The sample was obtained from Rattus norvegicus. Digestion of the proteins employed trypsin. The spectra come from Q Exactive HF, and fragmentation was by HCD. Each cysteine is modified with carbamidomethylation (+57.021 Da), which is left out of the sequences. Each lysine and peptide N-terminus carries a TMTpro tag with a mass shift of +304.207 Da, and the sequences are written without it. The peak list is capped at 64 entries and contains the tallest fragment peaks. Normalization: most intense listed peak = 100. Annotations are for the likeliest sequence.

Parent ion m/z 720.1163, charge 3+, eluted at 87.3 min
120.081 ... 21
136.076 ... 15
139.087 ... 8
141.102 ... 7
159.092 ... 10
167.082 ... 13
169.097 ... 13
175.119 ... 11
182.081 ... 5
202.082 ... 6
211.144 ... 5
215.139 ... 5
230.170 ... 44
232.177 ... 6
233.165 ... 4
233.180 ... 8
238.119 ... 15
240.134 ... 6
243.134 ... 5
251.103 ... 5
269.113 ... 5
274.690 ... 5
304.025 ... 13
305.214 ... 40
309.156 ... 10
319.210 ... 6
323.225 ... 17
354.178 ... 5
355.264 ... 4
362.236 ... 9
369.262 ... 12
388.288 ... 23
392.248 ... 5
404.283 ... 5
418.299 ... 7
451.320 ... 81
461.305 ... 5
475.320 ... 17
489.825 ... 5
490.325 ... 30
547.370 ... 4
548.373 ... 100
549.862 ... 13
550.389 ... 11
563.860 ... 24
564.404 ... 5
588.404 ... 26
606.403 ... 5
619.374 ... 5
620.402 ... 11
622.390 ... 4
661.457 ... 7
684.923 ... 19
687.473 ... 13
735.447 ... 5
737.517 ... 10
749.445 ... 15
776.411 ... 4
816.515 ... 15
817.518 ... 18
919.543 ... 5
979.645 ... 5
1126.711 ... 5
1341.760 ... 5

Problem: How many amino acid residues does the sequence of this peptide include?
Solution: Residues: 10.

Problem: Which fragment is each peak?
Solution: 120.081: imm(F); 211.144: int LP; 215.139: int IE-CO; 243.134: int IE; 274.690: y2 2+; 305.214: cleaved tag; 369.262: b1 2+; 451.320: y1; 490.325: b3 2+; 548.373: y2; 563.860: b4 2+; 620.402: b5 2+; 661.457: y3; 684.923: b6 2+; 737.517: b1; 749.445: b7 2+; 919.543: y5; 979.645: b3; 1126.711: b4

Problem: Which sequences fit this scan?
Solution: KIEFIEELPK (confident, 99%)

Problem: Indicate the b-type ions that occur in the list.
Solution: b1, b3, b4, b5, b6 and b7.

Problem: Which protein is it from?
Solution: Acyl-coenzyme A synthetase ACSM3, mitochondrial (Acsm3, Q6SKG1), residues 552 to 561.

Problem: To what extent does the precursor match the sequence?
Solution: That is an error of +1.8 ppm, since the calculated m/z is 720.1150.